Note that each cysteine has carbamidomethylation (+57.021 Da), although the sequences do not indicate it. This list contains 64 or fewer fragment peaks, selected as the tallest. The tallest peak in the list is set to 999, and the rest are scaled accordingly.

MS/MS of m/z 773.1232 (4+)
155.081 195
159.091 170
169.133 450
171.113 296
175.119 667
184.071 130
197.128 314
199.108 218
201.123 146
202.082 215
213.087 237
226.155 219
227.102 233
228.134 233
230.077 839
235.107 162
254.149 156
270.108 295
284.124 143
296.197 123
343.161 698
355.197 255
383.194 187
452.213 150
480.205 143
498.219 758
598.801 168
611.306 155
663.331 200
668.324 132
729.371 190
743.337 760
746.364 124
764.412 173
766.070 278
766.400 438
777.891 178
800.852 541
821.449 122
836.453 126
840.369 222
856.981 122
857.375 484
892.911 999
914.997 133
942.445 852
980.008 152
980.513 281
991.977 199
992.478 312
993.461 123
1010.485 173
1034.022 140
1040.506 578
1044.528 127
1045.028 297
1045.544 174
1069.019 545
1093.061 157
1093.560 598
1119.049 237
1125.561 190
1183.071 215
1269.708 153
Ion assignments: y1 175.119, y10^2 598.801, y12^2 743.337, y13^2 800.852, y15^2 892.911, y16^2 942.445, y17^2 991.977, y18^2 1040.506, y19^2 1069.019, y20^2 1125.561, y21^2 1183.071, y27^3 992.478, b2 230.077, b3 343.161, b8 840.369, b10 1010.485, b10-NH3 993.461, a2 202.082, int GP 155.081, int PV-CO 169.133, int GL 171.113, int PV 197.128, int PD 213.087, int LN 228.134, int GPV 254.149, int PDG 270.108, int PVV 296.197, int LPDG 383.194, int PDGLD 498.219, int PDGLDL 611.306
Peptide: NDLPDGLDLGPVVAIDCETMGLNPHRDR (99%)
Mods: only the fixed ones; Molecular formula: C129H209N39O45S2; Monoisotopic mass: 3088.4706 Da; Error: -2.2 ppm; Protein match: Exonuclease, putative (SPO0083, Q5LWM8); Location: 8-35; Precursor neutral mass: 3088.464 Da

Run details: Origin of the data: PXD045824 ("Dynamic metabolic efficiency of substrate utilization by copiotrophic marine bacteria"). Species in the dataset: Alteromonas macleodii and Ruegeria pomeroyi DSS-3. Experimental condition: strain: DSS-3; material: cells; medium: glucose + acetate. Digestion: trypsin. Mass spectrometer: Orbitrap Fusion.